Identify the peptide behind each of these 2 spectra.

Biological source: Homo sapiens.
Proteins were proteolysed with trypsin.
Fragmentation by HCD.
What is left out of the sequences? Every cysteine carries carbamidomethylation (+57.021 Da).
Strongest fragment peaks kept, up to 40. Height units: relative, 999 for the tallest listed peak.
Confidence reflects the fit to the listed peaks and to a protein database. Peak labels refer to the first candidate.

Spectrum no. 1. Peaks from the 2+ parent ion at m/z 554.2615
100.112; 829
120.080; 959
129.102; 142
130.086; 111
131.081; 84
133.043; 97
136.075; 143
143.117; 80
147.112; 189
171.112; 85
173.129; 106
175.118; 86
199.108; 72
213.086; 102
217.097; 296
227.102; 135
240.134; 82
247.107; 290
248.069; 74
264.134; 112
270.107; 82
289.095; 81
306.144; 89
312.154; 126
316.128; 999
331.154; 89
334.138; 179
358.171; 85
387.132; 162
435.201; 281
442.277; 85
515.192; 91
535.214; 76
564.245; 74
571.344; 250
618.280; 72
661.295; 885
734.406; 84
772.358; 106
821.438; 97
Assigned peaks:
- 147.11: y1
- 435.20: y3
- 564.25: y4
- 661.30: y5
- 331.15: y5^2
- 247.11: b2
- 334.14: b3
- 129.10: y1-H2O
- 130.09: y1-NH3
- 316.13: b3-H2O
- 306.14: a3
- 199.11: internal-PE-CO
- 227.10: internal-PE
- 289.10: internal-CQ
- 387.13: internal-PEC
- 515.19: internal-PECQ
- 120.08: Imm-F
- 133.04: Imm-C(cam)
Candidate: [Acetyl]-GFSIPECQK
Estimated confidence: 99%
Mods: acetylation on the N-terminus
Calculated monoisotopic mass: 1106.5066 Da
Mass error: +1.6 ppm
Taxon: Homo sapiens

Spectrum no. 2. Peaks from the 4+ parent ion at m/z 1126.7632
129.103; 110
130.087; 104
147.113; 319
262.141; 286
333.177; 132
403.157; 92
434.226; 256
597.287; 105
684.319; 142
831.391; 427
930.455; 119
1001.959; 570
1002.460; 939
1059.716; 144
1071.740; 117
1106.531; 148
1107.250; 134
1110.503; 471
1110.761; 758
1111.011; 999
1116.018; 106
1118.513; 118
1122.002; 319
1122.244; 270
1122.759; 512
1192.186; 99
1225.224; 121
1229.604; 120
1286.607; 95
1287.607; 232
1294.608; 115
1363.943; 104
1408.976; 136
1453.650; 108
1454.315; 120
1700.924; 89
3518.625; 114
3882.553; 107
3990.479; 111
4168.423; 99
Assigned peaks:
- 147.11: y1
- 262.14: y2
- 333.18: y3
- 434.23: y4
- 597.29: y5
- 684.32: y6
- 831.39: y7
- 930.46: y8
- 1229.60: y11
- 1286.61: y12
- 1192.19: b31^3
- 1225.22: b32^3
- 129.10: y1-H2O
- 130.09: y1-NH3
- 1122.24: p-H2O^4
Candidate: [Acetyl]-NVETNQCLDNMGRKENEKVGIFNCHGMGGNQVFSYTADK
Estimated confidence: 90%
Mods: acetylation on the N-terminus
Calculated monoisotopic mass: 4503.0100 Da
Mass error: +3.0 ppm
Taxon: Homo sapiens